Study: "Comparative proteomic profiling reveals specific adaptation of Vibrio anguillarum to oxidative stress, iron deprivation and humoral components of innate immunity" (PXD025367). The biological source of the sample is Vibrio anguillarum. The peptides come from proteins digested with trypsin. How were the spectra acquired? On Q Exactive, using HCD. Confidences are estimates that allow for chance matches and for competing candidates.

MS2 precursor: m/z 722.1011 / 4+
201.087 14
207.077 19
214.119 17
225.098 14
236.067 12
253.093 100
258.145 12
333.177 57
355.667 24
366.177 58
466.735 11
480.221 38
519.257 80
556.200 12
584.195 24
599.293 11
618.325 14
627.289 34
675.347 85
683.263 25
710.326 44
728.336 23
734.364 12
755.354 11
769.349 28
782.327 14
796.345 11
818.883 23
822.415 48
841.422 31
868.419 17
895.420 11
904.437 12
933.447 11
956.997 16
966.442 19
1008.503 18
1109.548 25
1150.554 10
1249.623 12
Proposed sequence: DHLNFTLLSDEDHVVAEQFGVWGEK [very high, 99%]
Modified residues: none; Calculated monoisotopic mass: 2884.3668 Da; Species: Vibrio anguillarum; Order not shown by the fragments: D1-H2, S9-H13, A16-Q18, G23-K25
Assigned peaks: 201.087 -> internal AE; 225.098 -> a2; 253.093 -> b2; 258.145 -> y2-H2O; 333.177 -> y3; 355.667 -> b6-H2O++; 366.177 -> b3; 466.735 -> y8-H2O++; 480.221 -> b4; 519.257 -> y4; 599.293 -> a5; 618.325 -> y5; 627.289 -> b5; 675.347 -> y6; 710.326 -> b6-H2O; 728.336 -> b6; 769.349 -> b13++; 818.883 -> b14++; 822.415 -> y7; 841.422 -> b7; 868.419 -> b15++; 895.420 -> b16-NH3++; 933.447 -> y8-NH3; 966.442 -> y17++; 1150.554 -> y10; 1249.623 -> y11